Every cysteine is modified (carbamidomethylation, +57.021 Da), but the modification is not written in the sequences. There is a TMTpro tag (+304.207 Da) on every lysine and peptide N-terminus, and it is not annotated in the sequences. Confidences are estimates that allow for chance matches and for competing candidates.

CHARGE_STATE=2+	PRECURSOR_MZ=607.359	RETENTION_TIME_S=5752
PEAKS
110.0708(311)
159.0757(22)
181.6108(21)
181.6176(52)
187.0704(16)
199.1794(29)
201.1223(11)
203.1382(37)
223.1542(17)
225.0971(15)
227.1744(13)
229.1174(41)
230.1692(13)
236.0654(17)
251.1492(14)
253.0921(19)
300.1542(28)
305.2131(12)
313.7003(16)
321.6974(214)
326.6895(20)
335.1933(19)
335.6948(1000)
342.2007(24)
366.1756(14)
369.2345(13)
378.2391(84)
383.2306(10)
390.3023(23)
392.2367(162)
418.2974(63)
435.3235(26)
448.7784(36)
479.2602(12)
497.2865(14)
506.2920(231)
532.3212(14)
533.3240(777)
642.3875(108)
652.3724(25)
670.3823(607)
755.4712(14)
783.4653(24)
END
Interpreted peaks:
m/z 533.3240: b2
m/z 670.3823: b3
m/z 110.0708: H immonium
m/z 506.2920: b6++
m/z 392.2367: b4++
m/z 642.3875: a3
m/z 418.2974: b1
m/z 229.1174: int(LD)
m/z 203.1382: y2
m/z 448.7784: b5++
m/z 199.1794: int(IL-CO)
m/z 300.1542: y3-H2O
m/z 652.3724: b3-H2O
m/z 783.4653: b4
m/z 342.2007: int(ILD)
m/z 390.3023: a1
m/z 159.0757: int(DA-CO)
m/z 253.0921: int(DH)
m/z 223.1542: int(HI-CO)
m/z 187.0704: int(DA)
m/z 225.0971: int(DH-CO)
m/z 497.2865: b6-H2O++
m/z 366.1756: int(DHI)
m/z 755.4712: a4
m/z 251.1492: int(HI)
m/z 227.1744: int(IL)
m/z 305.2131: intact tag
m/z 479.2602: int(DHIL)
m/z 201.1223: int(LD-CO)
m/z 383.2306: b4-H2O++
Candidate sequences: {"IDHILDAL": "99%"}
Mods: only the fixed ones
Chemical formula: C49[13C]7H93N11[15N]2O16
Share of listed intensity explained: 64%
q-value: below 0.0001
Source protein: Dolichyl-diphosphooligosaccharide--protein glycosyltransferase subunit 1 (RPN1, P04843)
Protein's organism: Homo sapiens

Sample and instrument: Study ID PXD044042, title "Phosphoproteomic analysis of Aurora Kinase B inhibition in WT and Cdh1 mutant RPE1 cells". organism=Homo sapiens. Digest: trypsin. Instrument: Orbitrap Eclipse, HCD.